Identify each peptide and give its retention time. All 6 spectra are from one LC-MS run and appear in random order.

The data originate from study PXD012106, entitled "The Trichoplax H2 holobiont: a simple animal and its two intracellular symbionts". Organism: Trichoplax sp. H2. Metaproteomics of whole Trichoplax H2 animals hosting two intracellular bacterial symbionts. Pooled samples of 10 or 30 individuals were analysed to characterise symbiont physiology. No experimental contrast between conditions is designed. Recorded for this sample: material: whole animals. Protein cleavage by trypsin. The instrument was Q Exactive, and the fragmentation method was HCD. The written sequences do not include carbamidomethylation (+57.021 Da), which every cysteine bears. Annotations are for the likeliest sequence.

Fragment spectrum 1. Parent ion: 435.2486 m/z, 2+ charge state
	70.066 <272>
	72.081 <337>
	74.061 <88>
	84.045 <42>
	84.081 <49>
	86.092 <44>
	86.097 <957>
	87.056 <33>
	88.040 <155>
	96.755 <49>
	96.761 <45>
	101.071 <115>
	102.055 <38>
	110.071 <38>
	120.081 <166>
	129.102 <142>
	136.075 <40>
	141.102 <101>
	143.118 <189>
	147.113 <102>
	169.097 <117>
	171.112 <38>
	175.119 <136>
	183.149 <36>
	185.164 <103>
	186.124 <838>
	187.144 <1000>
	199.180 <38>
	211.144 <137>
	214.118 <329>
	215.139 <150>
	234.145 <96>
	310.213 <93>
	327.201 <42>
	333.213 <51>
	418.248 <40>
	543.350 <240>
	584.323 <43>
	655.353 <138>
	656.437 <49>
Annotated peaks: y1 +R at 175.119, y4 +VFY at 584.323, y5 +A at 655.353, b2 +TI at 215.139, a1 at 74.061, a2 at 187.144, int AV-28 at 143.118, int AV at 171.112, immonium V at 72.081, immonium L/I at 86.097, immonium F at 120.081, immonium Y at 136.075
Candidates, best first:
1. TIAVFYR [0.85]
2. other [0.15]
Likely interfering peptide: NVIPLVSK (2+, m/z 435.28): y1 at 147.113, b2 at 214.118, y2 at 234.145, b3 at 327.201, y3 at 333.213, y5 at 543.350, y6 at 656.437
tR = 147.2 min

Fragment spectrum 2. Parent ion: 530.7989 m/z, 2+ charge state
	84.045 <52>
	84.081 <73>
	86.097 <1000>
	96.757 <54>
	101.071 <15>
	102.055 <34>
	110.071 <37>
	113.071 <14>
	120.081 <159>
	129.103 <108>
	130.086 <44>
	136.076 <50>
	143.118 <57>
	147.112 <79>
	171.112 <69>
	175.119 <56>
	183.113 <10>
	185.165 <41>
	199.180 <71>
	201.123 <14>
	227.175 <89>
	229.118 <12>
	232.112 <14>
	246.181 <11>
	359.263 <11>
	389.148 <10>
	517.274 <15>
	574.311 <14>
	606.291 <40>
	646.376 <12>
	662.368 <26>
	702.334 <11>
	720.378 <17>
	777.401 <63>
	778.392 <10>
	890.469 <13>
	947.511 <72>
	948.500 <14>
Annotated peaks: y1 +K at 147.112, y2 +V at 246.181, y3 +L at 359.263, y6 +DTS at 662.368, y7 +D at 777.401, y8 +I at 890.469, y9 +G at 947.511, b2 +IG at 171.112, b7 at 702.334, y1-18 at 129.103, y1-17 at 130.086, a2 at 143.118, int SL-18 at 183.113, int SL at 201.123, int ID at 229.118, immonium K-17 at 84.081, immonium L/I at 86.097
Candidates, best first:
1. IGIDDTSLVK [0.99]
tR = 173.3 min

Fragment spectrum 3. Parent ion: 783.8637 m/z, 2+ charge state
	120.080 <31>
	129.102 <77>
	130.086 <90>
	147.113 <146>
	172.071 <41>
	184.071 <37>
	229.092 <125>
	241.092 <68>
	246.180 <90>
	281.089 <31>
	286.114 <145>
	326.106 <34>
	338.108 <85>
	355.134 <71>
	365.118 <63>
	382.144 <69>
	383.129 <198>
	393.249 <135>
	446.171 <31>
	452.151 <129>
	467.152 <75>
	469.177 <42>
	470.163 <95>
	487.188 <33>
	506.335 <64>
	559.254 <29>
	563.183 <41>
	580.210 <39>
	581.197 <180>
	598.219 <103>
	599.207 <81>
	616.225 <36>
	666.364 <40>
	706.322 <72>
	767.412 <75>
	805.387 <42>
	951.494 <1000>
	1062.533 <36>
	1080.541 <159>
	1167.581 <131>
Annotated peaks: y1 +K at 147.113, y2 +V at 246.180, y3 +F at 393.249, y4 +L at 506.335, y5 +C at 666.364, y6 +T at 767.412, y8 +PS at 951.494, y9 +E at 1080.541, y10 +S at 1167.581, b3 +GGG at 172.071, b4 +G at 229.092, b5 +G at 286.114, b7 +NS at 487.188, b8 +E at 616.225, y1-18 at 129.102, y1-17 at 130.086, y9-18 at 1062.533, b6-18 at 382.144, b6-17 at 383.129, b7-18 at 469.177, b7-17 at 470.163, b8-18 at 598.219, b8-17 at 599.207, int PSTC at 446.171, int PSTCL at 559.254, int PSTCLF at 706.322, immonium F at 120.080
Candidates, best first:
1. GGGGGNSEPSTCLFVK [0.99]
tR = 138.1 min

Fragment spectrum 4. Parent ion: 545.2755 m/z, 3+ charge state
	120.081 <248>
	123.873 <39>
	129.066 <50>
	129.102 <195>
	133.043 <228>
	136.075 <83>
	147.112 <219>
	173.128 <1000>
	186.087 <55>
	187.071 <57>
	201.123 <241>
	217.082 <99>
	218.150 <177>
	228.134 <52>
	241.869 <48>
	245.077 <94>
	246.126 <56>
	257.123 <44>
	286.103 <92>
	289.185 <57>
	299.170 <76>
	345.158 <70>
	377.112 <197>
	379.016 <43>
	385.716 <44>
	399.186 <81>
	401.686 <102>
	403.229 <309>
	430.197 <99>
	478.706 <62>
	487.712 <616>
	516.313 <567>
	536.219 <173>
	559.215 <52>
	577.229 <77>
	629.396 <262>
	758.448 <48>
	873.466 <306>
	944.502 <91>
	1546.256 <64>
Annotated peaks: y1 +K at 147.112, y2 +A at 218.150, y3 +A at 289.185, y4 +N at 403.229, y5 +I at 516.313, y6 +L at 629.396, y8 +DE at 873.466, y9 +A at 944.502, b2 +SI at 201.123, b5 +SEC at 577.229, y1-18 at 129.102, b4-18 at 399.186, b5-18 at 559.215, a2 at 173.128, int NA at 186.087, int AD at 187.071, int SE at 217.082, int IN at 228.134, int DE at 245.077, int NAA at 257.123, int INA at 299.170, int CLA at 345.158, int SEC at 377.112, immonium C(cam) at 133.043
Candidates, best first:
1. SISECLADELINAAK [0.99]
tR = 359.3 min

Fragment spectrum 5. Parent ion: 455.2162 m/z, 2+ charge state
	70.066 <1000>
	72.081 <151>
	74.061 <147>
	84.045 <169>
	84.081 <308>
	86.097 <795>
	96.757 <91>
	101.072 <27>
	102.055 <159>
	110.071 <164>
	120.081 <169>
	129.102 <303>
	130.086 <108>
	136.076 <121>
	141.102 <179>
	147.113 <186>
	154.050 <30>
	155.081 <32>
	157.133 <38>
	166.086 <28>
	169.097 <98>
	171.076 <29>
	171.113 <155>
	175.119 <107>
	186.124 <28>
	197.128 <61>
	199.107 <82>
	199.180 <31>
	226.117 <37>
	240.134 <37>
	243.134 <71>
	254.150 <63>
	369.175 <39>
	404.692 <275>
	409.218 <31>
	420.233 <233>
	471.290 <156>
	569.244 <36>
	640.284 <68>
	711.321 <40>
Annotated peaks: y1 +R at 175.119, y3 +FS at 409.218, y4 +C at 569.244, y5 +A at 640.284, y6 +A at 711.321, y7^2+ +P at 404.692, b2 +TP at 199.107, a1 at 74.061, a2 at 171.113, int PAA at 240.134, immonium P at 70.066, immonium F at 120.081
Candidates, best first:
1. TPAACFSR [0.99]
tR = 59.3 min

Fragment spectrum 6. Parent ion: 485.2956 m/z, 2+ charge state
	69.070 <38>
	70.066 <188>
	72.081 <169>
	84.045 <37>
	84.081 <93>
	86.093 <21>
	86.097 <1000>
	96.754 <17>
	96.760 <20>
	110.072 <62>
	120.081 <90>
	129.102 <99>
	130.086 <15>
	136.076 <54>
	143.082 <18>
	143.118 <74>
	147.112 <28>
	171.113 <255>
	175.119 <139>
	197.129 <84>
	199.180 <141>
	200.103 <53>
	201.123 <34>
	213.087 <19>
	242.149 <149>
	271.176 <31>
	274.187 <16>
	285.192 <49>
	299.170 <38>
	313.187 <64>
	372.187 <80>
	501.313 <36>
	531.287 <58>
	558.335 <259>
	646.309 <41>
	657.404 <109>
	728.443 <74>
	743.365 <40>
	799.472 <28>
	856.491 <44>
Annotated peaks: y1 +R at 175.119, y2 +V at 274.187, y4 +NI at 501.313, y5 +G at 558.335, y6 +V at 657.404, y7 +A at 728.443, y8 +A at 799.472, y9 +G at 856.491, b2 +IG at 171.113, b3 +A at 242.149, b4 +A at 313.187, a2 at 143.118, a4 at 285.192, int AA at 143.082, int GAA at 200.103, int GAAV at 299.170, immonium V at 72.081, immonium L/I at 86.097
Candidates, best first:
1. IGAAVGNIVR [0.99]
tR = 125.4 min